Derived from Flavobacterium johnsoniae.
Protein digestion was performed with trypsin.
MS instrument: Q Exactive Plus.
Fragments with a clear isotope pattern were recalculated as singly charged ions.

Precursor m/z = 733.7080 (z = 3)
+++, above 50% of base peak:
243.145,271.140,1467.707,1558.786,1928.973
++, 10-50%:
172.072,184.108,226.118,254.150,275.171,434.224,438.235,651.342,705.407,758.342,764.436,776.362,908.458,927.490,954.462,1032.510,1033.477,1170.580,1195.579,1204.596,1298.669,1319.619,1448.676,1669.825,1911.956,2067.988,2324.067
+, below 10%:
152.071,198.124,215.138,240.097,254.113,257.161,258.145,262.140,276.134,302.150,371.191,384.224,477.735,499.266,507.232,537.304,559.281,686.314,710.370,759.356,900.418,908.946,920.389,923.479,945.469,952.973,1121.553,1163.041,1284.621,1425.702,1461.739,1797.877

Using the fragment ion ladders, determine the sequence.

A precursor at m/z 733.7080 with charge 3+ means a neutral mass of 2198.102 Da.

From the C-terminus, the y series, with water plus one proton (19.018) as its origin:
y2 275.171: +256.153 = a gap that fits K + Q (order open)
y3 438.235: +163.064 = Y
y4 537.304: +99.069 = V
y5 651.342: +114.038 = N
y6 764.436: +113.094 = L/I
y7 927.490: +163.054 = Y
y9 1170.580: +243.090 = a gap that fits D + Q, or E + N, or G + W (order open)
y10 1298.669: +128.089 = K
y11 1461.739: +163.070 = Y
y12 1558.786: +97.047 = P
y? 1928.973: +370.187 = a gap, left open
End of the y ladder to MH+: 270.14 = a gap that fits N + R (order open)

Stepping through the b ions from the N-terminus, beginning from a proton (1.007):
b1 172.072: +171.065 = N with the terminal +57.02
b2 271.140: +99.068 = V
b3 384.224: +113.084 = L/I

Across the two ladders, b 384.224 to the complement of y 1558.786: 257.11 = a gap that fits A + W, or E + Q (order open)

Sequence with mass gaps: [Carbamidomethyl]-NVL[257.11 Da]PYK[243.090 Da]YLNVY[256.153 Da]. I and L are not distinguished.

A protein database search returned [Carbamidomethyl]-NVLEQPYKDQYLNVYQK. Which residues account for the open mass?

257.11 Da is EQ, whose residues add up to 257.101.
243.090 Da is DQ, whose residues add up to 243.086.
256.153 Da is QK, whose residues add up to 256.154.
Its calculated mass is 2198.101 Da, and the precursor gives 2198.102.

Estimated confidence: 85%
Fragment matches: 275.171 y2; 438.235 y3; 537.304 y4; 651.342 y5; 764.436 y6; 927.490 y7; 1170.580 y9; 1298.669 y10; 1461.739 y11; 1558.786 y12; 908.458 y14++; 1928.973 y15; 172.072 b1; 271.140 b2; 384.224 b3; 257.161 y2-H2O; 258.145 y2-NH3; 1669.825 y13-NH3; 1797.877 y14-H2O; 1911.956 y15-NH3; 254.113 b2-NH3; 954.462 b15-NH3++; 243.145 a2; 198.124 internal-QP-CO; 226.118 internal-QP; 371.191 internal-LEQ